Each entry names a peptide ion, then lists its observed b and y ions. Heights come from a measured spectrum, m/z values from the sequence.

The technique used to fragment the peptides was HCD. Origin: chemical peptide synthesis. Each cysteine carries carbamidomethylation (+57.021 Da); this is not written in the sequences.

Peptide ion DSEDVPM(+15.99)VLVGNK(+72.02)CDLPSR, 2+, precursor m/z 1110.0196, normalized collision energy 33
175.12	56	y1+
203.07	22	b2+
359.20	82	y3+
447.14	100	b4+
472.29	100	y4+

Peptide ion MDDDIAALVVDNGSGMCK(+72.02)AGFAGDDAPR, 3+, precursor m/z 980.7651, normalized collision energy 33
175.12	28	y1+
272.17	48	y2+
343.21	100	y3+
458.24	52	y4+
573.26	8	y5+
630.28	55	y6+
701.32	59	y7+
848.39	23	y8+
905.41	100	y9+
976.45	83	y10+
1176.56	20	y11+
1473.65	4	b15+

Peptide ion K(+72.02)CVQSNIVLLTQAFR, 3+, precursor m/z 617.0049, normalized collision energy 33
175.12	19	y1+
311.67	2	y5++
322.19	10	y2+
361.15	1	b2+
393.22	11	y3+
521.28	20	y4+
622.33	65	y5+
735.41	66	y6+
848.50	100	y7+
947.57	36	y8+
1060.65	3	y9+

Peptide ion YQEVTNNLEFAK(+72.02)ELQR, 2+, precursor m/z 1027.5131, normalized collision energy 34
175.12	100	y1+
292.13	54	b2+
416.26	8	y3+
421.17	38	b3+
545.30	14	y4+
755.36	12	b12++
816.46	19	y6+
963.53	33	y7+
1092.57	28	y8+
1205.65	16	y9+
1534.79	13	y12+

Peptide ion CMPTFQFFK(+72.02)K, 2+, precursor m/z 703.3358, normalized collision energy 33
147.11	11	y1+
347.23	32	y2+
458.75	1	y6++
494.30	25	y3+
557.80	25	y8++
623.32	6	y9++
641.37	31	y4+
769.42	12	y5+
916.49	38	y6+
1017.54	30	y7+
1114.59	100	y8+
1245.63	1	y9+

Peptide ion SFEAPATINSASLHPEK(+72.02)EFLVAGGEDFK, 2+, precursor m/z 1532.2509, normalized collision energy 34
235.11	48	b2+
294.18	100	y2+
364.15	43	b3+
409.21	35	y3+
595.27	21	y5+
652.29	83	y6+
723.33	100	y7+
822.40	33	y8+
1637.81	39	y14+

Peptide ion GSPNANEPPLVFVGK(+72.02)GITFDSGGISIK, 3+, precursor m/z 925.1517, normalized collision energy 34
147.11	21	y1+
242.11	3	b3+
260.20	10	y2+
347.23	44	y3+
356.16	2	b4+
427.19	8	b5+
460.31	6	y4+
517.33	9	y5+
541.24	3	b6+
574.36	15	y6+
661.39	42	y7+
670.28	18	b7+
697.88	2	y13++
767.33	3	b8+
776.41	36	y8+
923.48	48	y9+
977.47	17	b10+
1024.53	100	y10+
1052.59	12	y20++
1076.54	33	b11+
1137.61	20	y11+
1194.64	77	y12+
1223.61	11	b12+
1322.67	8	b13+
1379.70	4	b14+
1394.75	9	y13+
1451.77	31	y14+
1550.84	8	y15+
1636.83	3	b16+
1697.91	6	y16+

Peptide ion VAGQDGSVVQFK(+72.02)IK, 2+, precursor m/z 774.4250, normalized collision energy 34
147.11	23	y1+
171.11	71	b2+
228.13	23	b3+
260.20	19	y2+
356.19	12	b4+
460.31	46	y3+
471.22	9	b5+
607.38	56	y4+
615.27	2	b7+
701.37	4	b13++
714.34	5	b8+
735.44	63	y5+
813.41	5	b9+
834.51	100	y6+
933.58	48	y7+
1020.61	26	y8+
1077.63	75	y9+
1192.66	94	y10+
1320.72	3	y11+
1377.74	28	y12+
1448.77	5	y13+

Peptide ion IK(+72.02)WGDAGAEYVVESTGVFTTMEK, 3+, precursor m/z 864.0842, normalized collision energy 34
147.11	33	y1+
276.16	10	y2+
314.21	39	b2+
400.70	5	b7++
407.20	20	y3+
428.22	3	y7++
436.22	15	b8++
500.29	10	b3+
500.74	18	b9++
508.24	24	y4+
582.27	13	b10++
609.29	30	y5+
631.81	9	b11++
672.34	6	b5+
681.34	4	b12++
743.37	10	b6+
756.36	37	y6+
800.39	30	b7+
855.43	14	y7+
871.43	25	b8+
912.45	58	y8+
1000.47	100	b9+
1013.50	28	y9+
1100.53	40	y10+
1163.54	30	b10+
1229.57	39	y11+
1262.61	14	b11+
1328.64	34	y12+
1427.71	8	y13+